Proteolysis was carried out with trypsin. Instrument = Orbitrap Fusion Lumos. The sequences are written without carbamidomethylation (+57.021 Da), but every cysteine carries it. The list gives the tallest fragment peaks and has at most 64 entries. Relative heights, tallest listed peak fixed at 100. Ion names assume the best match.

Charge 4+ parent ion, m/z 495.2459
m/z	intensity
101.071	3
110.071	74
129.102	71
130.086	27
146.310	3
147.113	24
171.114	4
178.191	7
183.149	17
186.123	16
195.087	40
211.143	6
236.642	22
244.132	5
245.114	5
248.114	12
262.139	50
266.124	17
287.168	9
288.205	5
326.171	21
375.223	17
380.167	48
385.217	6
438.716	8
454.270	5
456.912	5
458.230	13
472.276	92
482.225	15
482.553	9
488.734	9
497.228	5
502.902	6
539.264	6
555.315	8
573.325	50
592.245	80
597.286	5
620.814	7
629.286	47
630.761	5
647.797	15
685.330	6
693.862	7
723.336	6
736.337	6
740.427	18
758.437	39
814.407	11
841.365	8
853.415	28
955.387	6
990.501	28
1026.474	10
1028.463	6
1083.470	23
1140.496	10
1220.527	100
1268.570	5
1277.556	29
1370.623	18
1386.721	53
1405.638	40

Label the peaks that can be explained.
b(11)+ at 1220.527; y(4)+ at 472.276; b(6)+ at 592.245; H immonium at 110.071; y(1)-H2O+ at 129.102; y(12)+ at 1386.721; y(2)+ at 262.139; y(5)+ at 573.325; b(4)+ at 380.167; b(13)+ at 1405.638; b(2)+ at 195.087; y(7)+ at 758.437; b(12)+ at 1277.556; y(1)-NH3+ at 130.086; y(1)+ at 147.113; y(4)++ at 236.642; PDL internal at 326.171; y(7)-H2O+ at 740.427; y(3)+ at 375.223; b(3)+ at 266.124; PL-CO internal at 183.149; GK internal at 186.123; b(3)-H2O+ at 248.114; y(5)++ at 287.168; b(9)++ at 488.734; y(5)-H2O+ at 555.315; y(12)++ at 693.862; PL internal at 211.143; b(14)+++ at 502.902; DLR internal at 385.217; y(4)-H2O+ at 454.270; y(2)-NH3+ at 245.114; y(2)-H2O+ at 244.132; b(12)-NH3++ at 630.761

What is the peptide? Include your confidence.
HGANPDLRDEDGKTPLDK (prob. 99%)